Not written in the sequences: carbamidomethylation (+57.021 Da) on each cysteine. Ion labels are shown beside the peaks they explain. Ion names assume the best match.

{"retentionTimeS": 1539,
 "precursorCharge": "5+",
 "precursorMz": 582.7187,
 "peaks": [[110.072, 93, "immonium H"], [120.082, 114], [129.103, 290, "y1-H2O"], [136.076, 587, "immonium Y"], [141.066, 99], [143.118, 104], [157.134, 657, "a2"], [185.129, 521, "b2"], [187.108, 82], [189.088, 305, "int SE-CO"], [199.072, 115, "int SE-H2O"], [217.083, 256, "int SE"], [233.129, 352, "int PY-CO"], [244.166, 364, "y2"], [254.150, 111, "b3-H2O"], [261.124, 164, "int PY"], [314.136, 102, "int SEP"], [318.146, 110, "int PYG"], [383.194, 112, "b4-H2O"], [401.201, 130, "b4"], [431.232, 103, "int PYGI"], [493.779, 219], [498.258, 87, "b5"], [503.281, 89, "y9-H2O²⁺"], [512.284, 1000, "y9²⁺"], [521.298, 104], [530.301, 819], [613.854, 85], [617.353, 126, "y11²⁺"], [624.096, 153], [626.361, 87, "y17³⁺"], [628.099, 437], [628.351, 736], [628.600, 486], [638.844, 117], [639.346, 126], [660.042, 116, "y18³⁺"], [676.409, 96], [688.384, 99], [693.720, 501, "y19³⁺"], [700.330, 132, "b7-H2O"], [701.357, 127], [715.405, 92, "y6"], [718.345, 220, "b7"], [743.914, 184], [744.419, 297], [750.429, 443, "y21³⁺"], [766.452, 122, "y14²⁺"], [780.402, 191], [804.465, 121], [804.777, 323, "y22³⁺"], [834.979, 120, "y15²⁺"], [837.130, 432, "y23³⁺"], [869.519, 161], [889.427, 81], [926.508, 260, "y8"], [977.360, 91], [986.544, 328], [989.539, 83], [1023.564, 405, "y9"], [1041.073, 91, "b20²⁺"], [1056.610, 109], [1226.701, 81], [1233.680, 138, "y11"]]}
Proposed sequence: LASEPYGITTAHHLGKPLPPNNQTKPK [99%]
PTMs: none; Elemental formula: C131H209N37O38; Calculated monoisotopic mass: 2908.5559 Da; Error: +0.4 ppm; Matched intensity: 62%; Backbone bonds with an ion: 16 of 26; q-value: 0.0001; Organism: Danio rerio; Residues whose order the peaks leave open: L1-A2, S3-E4, A11-H12, L14-K16, P17-L18, N22-K25, P26-K27

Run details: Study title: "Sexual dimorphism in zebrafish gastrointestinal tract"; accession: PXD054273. The biological source of the sample is Danio rerio. Proteins were cut into peptides with trypsin. Tandem mass spectra were obtained on Q Exactive HF by means of HCD fragmentation.